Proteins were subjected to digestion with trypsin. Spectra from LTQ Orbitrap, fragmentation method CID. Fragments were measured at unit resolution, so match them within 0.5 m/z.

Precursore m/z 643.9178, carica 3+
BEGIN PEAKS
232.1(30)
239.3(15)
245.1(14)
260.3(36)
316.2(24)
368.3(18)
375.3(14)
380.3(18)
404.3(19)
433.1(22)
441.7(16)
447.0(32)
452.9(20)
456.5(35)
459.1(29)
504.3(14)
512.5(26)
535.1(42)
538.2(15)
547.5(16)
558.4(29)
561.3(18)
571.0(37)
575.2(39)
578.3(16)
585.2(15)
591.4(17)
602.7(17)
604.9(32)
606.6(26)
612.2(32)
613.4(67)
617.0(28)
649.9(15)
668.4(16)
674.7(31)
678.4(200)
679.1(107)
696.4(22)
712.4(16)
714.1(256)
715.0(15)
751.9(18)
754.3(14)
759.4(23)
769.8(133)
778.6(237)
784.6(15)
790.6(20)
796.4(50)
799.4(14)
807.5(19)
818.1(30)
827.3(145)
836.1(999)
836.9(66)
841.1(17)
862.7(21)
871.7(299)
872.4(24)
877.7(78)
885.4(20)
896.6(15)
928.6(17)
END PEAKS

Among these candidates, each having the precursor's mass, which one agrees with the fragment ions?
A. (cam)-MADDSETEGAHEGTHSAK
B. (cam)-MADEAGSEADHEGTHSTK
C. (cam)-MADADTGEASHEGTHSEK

(B)

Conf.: strong, 85%
Peak identities: {"a2": 232.1, "b2": 260.3, "b5": 575.2, "y6-H2O": 612.2, "y13²⁺": 678.4, "b13²⁺": 679.1, "y14²⁺": 714.1, "y7": 759.4, "y15²⁺": 778.6, "y16²⁺": 836.1, "y17²⁺": 871.7}